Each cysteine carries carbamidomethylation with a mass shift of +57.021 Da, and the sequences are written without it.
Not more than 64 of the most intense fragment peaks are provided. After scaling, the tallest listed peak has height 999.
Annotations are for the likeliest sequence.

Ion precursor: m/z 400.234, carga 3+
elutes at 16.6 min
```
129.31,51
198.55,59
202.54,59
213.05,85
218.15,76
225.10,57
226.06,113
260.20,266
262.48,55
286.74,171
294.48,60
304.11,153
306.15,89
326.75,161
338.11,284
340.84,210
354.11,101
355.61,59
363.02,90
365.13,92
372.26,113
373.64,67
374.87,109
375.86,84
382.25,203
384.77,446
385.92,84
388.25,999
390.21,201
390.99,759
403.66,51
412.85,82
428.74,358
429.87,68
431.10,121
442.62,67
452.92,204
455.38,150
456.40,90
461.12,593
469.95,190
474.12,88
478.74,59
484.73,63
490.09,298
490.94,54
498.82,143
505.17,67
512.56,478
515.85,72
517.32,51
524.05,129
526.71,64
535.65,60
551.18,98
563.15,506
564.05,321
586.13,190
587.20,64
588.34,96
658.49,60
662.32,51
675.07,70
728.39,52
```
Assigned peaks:
374.87  y3
474.12  y4
294.48  y5^2
675.07  y6
338.11  y6^2
373.64  y7^2
478.74  y9^2
452.92  b4
524.05  b5
262.48  b5^2
306.15  b6^2
363.02  b7^2
412.85  b8^2
526.71  b10^2
354.11  b7-H2O^2
461.12  b9-H2O^2
Ranking:
1. NKPLASNVDLK (confidence 99%)
Mods: none | Molecular formula: C52H91N15O17 | Monoisotopic mass: 1197.6717 Da | Share of listed intensity explained: 20% | Cleavages seen: 7 of 10 | Source protein: ATP-dependent zinc metalloprotease FtsH (ftsH, A0A2T5IPB1) | Organism: Trichococcus patagoniensis | Observed mass: 1197.680 Da | Residues whose order the peaks leave open: N1-K2, P3-L4, D9-L10

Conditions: Organism: Trichococcus patagoniensis. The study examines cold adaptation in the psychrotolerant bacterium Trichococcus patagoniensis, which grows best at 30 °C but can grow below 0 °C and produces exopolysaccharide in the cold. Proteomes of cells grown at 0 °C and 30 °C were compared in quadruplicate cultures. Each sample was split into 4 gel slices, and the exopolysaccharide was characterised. Digest: trypsin. MS/MS on LTQ Orbitrap, fragmentation by CID. Fragments were measured at unit resolution, so match them within 0.5 m/z.